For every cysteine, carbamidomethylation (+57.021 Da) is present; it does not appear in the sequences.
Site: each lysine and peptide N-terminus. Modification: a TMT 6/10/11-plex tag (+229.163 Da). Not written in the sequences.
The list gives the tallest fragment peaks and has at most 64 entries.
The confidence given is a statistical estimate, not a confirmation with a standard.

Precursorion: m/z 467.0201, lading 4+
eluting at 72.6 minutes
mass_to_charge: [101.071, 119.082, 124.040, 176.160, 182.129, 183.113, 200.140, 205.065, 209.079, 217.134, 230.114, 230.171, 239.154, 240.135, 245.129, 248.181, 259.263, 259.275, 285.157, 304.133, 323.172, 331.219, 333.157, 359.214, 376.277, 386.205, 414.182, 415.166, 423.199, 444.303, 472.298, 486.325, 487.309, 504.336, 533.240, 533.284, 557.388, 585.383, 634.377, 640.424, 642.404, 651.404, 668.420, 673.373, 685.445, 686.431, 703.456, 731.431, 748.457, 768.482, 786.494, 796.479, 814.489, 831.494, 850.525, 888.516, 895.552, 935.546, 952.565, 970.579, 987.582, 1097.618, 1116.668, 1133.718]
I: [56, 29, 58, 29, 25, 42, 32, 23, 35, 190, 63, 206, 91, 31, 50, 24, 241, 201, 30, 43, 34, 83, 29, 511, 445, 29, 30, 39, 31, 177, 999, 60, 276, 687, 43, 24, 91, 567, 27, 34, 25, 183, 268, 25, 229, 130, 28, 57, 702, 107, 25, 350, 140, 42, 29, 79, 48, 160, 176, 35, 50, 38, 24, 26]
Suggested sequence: ELLTQVGM(ox)PFQK - 99%
Theoretical neutral mass: 1864.0534 Da | Mass error: -1.1 ppm | Backbone bonds with an ion: 10 of 11 | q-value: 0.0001 | From protein: Large ribosomal subunit protein uL5 (rplE, P12877) | Protein positions: 168-179 | Species: Bacillus subtilis | Precursor neutral mass: 1864.051 Da
Explained peaks: 376.277 -> y1, 504.336 -> y2, 651.404 -> y3, 748.457 -> y4, 359.214 -> b1, 472.298 -> b2, 585.383 -> b3, 686.431 -> b4, 814.489 -> b5, 970.579 -> b7, 486.325 -> y2-H2O, 487.309 -> y2-NH3, 634.377 -> y3-NH3, 731.431 -> y4-NH3, 831.494 -> y5-CH4SO, 888.516 -> y6-CH4SO, 987.582 -> y7-CH4SO, 668.420 -> b4-H2O, 796.479 -> b5-H2O, 895.552 -> b6-H2O, 952.565 -> b7-H2O, 331.219 -> a1, 444.303 -> a2, 557.388 -> a3, 786.494 -> a5, 205.065 -> int. GM(ox), 217.134 -> int. PF-CO, 230.114 -> int. TQ, 245.129 -> int. PF, 285.157 -> int. QVG, 304.133 -> int. VGM(ox), 386.205 -> int. TQVG, 101.071 -> immonium Q, 230.171 -> tag ion

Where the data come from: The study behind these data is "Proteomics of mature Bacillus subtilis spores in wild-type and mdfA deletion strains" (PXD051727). Sample source (organism): Bacillus subtilis PY79. Recorded for this sample: strain: PY79; material: mature spores; extract: high pH reversed-phase peptide fraction; fraction: 6. Proteolysis was carried out with trypsin. The peptides were measured on Orbitrap Fusion.